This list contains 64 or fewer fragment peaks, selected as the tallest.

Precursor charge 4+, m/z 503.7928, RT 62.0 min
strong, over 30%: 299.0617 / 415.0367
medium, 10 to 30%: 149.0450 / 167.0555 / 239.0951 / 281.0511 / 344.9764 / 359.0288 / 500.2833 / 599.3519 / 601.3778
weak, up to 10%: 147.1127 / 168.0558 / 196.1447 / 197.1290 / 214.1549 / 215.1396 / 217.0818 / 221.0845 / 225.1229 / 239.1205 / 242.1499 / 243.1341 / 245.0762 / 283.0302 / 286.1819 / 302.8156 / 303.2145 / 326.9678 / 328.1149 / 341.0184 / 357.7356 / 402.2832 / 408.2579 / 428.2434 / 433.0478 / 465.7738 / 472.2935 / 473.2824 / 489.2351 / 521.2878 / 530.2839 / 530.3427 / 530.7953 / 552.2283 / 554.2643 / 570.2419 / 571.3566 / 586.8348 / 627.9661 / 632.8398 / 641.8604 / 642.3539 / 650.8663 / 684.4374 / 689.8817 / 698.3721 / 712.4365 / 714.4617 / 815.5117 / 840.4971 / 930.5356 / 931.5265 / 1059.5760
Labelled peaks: y1 (147.1127), y2 (303.2145), y3 (402.2832), y4 (530.3427), y5 (601.3778), y6 (714.4617), y6(2+) (357.7356), y7 (815.5117), y7(2+) (408.2579), y8 (930.5356), y8(2+) (465.7738), y9 (1059.5760), y10(2+) (586.8348), y11(2+) (650.8663), b4 (500.2833), b5 (599.3519), b6 (712.4365), b7 (840.4971), y9-H2O(2+) (521.2878), y11-H2O(2+) (641.8604), y11-NH3(2+) (642.3539), a5 (571.3566), a6 (684.4374)
Match: LRTEVIQLEDTLAQVRK [0.99]
PTMs: none | Precursor error: -0.2 ppm | Intensity explained: 29% | Bonds covered: 13 of 16 | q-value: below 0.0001 | Measured neutral mass: 2011.142 Da | Stretches of unproven order: L1-E4

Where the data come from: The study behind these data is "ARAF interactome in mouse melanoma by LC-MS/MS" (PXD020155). Sample from Mus musculus. Experimental condition: strain: NRAS-mutated mouse melanoma cells; material: cultured melanoma cells; medium: HAM F-12 with 10% fetal bovine serum; extract: anti-ARAF immunoprecipitation, on-bead tryptic digest. Digestion protease: trypsin. Acquired on Q Exactive HF-X with HCD.